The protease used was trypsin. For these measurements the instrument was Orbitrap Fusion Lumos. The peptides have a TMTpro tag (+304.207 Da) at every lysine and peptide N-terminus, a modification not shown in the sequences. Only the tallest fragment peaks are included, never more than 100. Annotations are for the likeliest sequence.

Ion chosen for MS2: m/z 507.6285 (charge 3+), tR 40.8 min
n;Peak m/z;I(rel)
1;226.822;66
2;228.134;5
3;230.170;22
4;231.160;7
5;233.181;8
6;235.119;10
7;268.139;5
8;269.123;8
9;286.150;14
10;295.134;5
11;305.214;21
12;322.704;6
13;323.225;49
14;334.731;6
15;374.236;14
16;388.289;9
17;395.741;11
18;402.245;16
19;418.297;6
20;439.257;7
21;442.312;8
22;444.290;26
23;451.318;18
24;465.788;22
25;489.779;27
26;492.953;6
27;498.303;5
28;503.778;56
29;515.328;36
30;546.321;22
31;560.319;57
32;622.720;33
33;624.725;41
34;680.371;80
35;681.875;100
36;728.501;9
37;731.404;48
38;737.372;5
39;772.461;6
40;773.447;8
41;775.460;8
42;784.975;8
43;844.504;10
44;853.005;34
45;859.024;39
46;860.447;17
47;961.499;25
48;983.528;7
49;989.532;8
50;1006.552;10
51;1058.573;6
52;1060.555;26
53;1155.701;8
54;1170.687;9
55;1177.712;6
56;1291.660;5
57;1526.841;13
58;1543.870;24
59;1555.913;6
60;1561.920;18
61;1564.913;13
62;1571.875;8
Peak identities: 402.245 (y3), 515.328 (y4), 731.404 (y6), 860.447 (y7), 961.499 (y8), 1060.555 (y9), 231.160 (b1++), 395.741 (b4++), 439.257 (b5++), 1006.552 (b6), 503.778 (b6++), 560.319 (b7++), 286.150 (y2-NH3), 498.303 (y4-NH3), 322.704 (b3-NH3++), 772.461 (b4-H2O), 773.447 (b4-NH3), 305.214 (cleaved tag)
Possible sequences:
  RVTESELVQR (near certain)
Formula: C58[13C]7H114N18[15N]2O21; Error: -0.4 ppm; Bond coverage: 7 of 9; Measured neutral mass: 1519.864 Da